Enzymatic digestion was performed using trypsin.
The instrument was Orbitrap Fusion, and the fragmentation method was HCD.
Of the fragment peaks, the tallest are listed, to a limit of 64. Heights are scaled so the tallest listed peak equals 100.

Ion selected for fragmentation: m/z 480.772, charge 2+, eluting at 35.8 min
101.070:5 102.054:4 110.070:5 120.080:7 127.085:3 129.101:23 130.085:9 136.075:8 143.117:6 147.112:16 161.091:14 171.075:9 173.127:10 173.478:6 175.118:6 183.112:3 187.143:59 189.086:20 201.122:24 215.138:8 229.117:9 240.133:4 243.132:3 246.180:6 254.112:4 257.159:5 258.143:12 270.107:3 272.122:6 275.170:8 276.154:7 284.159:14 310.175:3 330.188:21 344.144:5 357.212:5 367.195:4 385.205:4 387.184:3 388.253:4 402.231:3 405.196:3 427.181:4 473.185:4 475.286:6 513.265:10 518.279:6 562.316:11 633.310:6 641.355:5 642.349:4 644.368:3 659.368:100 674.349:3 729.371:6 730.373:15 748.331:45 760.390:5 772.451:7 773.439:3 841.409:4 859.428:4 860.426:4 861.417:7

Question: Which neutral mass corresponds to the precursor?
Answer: The neutral mass is 959.529 Da, from (m/z − 1.00728) × 2.

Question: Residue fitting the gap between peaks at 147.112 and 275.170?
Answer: Observed difference: 128.058. Matching residue: glutamine (Q). Residue mass: 128.059.

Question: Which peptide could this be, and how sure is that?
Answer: {"TSIPSSLQK": "very strong, 99%"}

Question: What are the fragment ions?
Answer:
659.368,y6
201.122,int SI
129.101,y1-H2O
330.188,y6(2+)
189.086,b2
147.112,y1
284.159,b3-H2O
161.091,a2
258.143,y2-NH3
562.316,y5
173.127,int SI-CO
513.265,int PSSLQ
130.085,y1-NH3
171.075,b2-H2O
275.170,y2
772.451,y7
272.122,int PSS
475.286,y4
101.070,immonium Q
257.159,y2-H2O
641.355,y6-H2O
385.205,int SIPS
254.112,int PSS-H2O
388.253,y3
183.112,int SI-H2O

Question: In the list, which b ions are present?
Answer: b2.